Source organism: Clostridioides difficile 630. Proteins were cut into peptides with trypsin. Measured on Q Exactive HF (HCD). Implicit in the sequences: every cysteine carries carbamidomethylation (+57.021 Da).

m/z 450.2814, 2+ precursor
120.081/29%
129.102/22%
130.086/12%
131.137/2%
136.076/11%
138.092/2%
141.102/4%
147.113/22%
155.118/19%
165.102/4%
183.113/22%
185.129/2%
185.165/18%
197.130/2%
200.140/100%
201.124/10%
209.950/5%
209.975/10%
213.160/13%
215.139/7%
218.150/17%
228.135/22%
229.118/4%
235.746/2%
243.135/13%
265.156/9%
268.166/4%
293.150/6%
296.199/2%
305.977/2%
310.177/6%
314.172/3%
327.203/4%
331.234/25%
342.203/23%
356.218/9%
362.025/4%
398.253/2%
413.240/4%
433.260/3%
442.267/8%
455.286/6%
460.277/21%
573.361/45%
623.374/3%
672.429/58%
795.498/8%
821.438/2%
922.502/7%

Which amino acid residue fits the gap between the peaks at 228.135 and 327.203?
Gap 99.068: valine (V), residue mass 99.068.

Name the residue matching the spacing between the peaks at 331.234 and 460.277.
The residue mass of glutamate (E) is 129.043, which matches the gap of 129.043.

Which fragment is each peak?
147.113  y(1)+
218.150  y(2)+
331.234  y(3)+
460.277  y(4)+
573.361  y(5)+
672.429  y(6)+
228.135  b(2)+
327.203  b(3)+
129.102  y(1)-H2O+
130.086  y(1)-NH3+
201.124  y(2)-NH3+
442.267  y(4)-H2O+
310.177  b(3)-NH3+
200.140  a(2)+
185.129  int. LA
185.165  int. LV-CO
213.160  int. LV
215.139  int. IE-CO
243.135  int. IE
314.172  int. ELA
342.203  int. VIE
356.218  int. IEL
455.286  int. LVIE

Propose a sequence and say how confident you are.
NLVIELAK
Estimated confidence: secure, 99%

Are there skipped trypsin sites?
Zero missed sites.

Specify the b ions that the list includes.
b2 and b3.